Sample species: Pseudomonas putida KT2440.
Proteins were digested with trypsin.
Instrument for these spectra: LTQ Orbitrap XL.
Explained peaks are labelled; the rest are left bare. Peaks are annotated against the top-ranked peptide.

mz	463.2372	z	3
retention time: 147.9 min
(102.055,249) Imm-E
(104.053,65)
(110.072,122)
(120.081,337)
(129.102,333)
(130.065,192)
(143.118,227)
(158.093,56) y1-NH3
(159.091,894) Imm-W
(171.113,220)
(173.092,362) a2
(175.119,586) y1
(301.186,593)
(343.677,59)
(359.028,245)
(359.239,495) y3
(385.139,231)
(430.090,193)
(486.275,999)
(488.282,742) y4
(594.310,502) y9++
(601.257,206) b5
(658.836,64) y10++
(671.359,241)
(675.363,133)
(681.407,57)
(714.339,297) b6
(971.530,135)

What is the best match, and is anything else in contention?
AEERDLWEALR
Confidence in the match: confident

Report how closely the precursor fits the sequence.
We calculate m/z 463.2370, so the error is +0.4 ppm.

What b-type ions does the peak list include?
b5 and b6.

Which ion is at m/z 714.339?
m/z 714.339 is identified as b6, representing the first 6 residues (AEERDL), charge 1+.

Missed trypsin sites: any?
The chain stayed uncut after R4, which makes 1.